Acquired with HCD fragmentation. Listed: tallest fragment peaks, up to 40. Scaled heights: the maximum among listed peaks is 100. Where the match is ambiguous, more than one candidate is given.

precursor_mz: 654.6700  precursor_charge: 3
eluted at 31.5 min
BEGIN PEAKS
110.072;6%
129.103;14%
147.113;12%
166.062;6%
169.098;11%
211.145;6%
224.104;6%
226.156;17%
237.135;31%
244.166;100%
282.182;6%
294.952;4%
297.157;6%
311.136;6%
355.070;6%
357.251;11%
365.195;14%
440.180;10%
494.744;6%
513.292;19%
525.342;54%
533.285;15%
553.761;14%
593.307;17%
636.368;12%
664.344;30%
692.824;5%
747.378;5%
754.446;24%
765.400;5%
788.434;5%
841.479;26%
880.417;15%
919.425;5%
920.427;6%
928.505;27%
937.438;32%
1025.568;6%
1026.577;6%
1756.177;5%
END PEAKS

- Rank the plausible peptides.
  {"(ac)-VHQSVATDGPSSTQPALPK": "firm"}

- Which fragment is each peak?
  y(1) at 147.113, y(2) at 244.166, y(3) at 357.251, y(5) at 525.342, y(7) at 754.446, y(8) at 841.479, y(9) at 928.505, y(10) at 1025.568, y(10)²⁺ at 513.292, b(5) at 593.307, b(5)²⁺ at 297.157, b(6) at 664.344, b(8) at 880.417, b(9) at 937.438, y(1)-H2O at 129.103, y(2)-H2O at 226.156, y(6)-NH3 at 636.368, y(11)-NH3²⁺ at 533.285, b(7)-H2O at 747.378, b(9)-H2O at 919.425, internal PA at 169.098, internal LP at 211.145, internal PAL at 282.182, imm. H at 110.072, b(9)-H2O iso1 at 920.427, y(10) iso1 at 1026.577

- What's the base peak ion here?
  m/z 244.166 is y(2): the last 2 residues (PK), charge 1+.